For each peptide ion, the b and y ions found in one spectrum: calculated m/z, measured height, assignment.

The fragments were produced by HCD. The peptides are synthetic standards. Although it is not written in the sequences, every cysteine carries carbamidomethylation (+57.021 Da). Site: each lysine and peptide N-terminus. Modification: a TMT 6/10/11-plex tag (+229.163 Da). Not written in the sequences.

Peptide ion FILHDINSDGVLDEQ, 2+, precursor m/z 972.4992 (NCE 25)
(147.076,10) y_1
(276.119,8) y_2
(377.239,3) b_1
(391.146,8) y_3
(490.323,7) b_2
(504.230,19) y_4
(541.813,8) b_7++
(585.329,6) b_8++
(603.298,2) y_5
(603.407,12) b_3
(642.843,21) b_9++
(660.320,9) y_6
(671.354,72) b_10++
(720.888,100) b_11++
(740.466,12) b_4
(775.347,2) y_7
(777.430,46) b_12++
(834.943,90) b_13++
(855.493,17) b_5
(862.379,4) y_8
(899.465,65) b_14++
(968.577,16) b_6
(976.422,4) y_9
(1082.620,10) b_7
(1089.506,1) y_10
(1169.652,4) b_8
(1284.679,14) b_9
(1341.700,4) b_10
(1440.768,14) b_11
(1454.676,1) y_13
(1553.853,3) b_12
(1668.879,3) b_13

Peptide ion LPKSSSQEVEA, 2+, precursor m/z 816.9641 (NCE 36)
(219.098,1) y_2
(343.254,35) b_1
(486.318,4) b_5++
(529.834,7) b_6++
(593.863,22) b_7++
(658.385,100) b_8++
(707.919,31) b_9++
(772.440,23) b_10++
(797.565,2) b_3
(971.629,1) b_5
(1058.661,2) b_6
(1186.720,3) b_7
(1193.621,1) y_9
(1290.674,25) y_10
(1315.762,4) b_8

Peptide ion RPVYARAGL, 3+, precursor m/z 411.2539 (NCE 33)
(132.102,30) y_1
(189.123,25) y_2
(193.639,39) b_1++
(260.160,3) y_3
(291.700,4) b_3++
(325.685,5) y_6++
(373.232,49) b_4++
(386.271,9) b_1
(408.750,19) b_5++
(416.262,11) y_4
(423.745,8) y_8++
(487.299,70) y_5
(650.362,100) y_6
(749.430,13) y_7
(846.483,32) y_8

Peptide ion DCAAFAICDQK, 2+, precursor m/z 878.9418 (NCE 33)
(345.197,36) b_1
(376.276,34) y_1
(504.334,100) y_2
(505.228,25) b_2
(576.265,36) b_3
(619.361,12) y_3
(647.302,53) b_4
(779.392,40) y_4
(794.370,44) b_5
(865.408,55) b_6
(892.476,26) y_5
(963.513,28) y_6
(978.492,31) b_7
(1110.582,20) y_7
(1138.522,6) b_8
(1181.619,14) y_8
(1253.549,35) b_9
(1381.608,3) b_10
(1412.686,6) y_10

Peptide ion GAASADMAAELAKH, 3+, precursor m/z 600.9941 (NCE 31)
(156.077,52) y_1
(257.171,10) y_2++
(287.192,1) b_1
(292.690,19) y_3++
(349.232,25) y_4++
(358.229,2) b_2
(413.753,13) y_5++
(449.271,17) y_6++
(484.790,7) y_7++
(513.335,44) y_2
(516.298,6) b_4
(550.310,7) y_8++
(584.372,55) y_3
(587.335,8) b_5
(607.824,2) y_9++
(697.456,32) y_4
(702.362,100) b_6
(823.453,56) b_13++
(826.498,21) y_5
(833.402,29) b_7
(897.536,18) y_6
(904.440,25) b_8
(968.573,7) y_7
(975.477,14) b_9
(1104.519,19) b_10
(1217.603,3) b_11
(1288.641,2) b_12

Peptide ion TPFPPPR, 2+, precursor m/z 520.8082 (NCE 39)
(175.119,20) y_1
(233.642,4) y_4++
(272.172,6) y_2
(331.218,73) b_1
(355.703,1) y_6++
(369.224,9) y_3
(428.271,2) b_2
(466.277,43) y_4
(575.339,100) b_3
(613.346,5) y_5
(672.392,4) b_4
(710.398,81) y_6
(769.445,1) b_5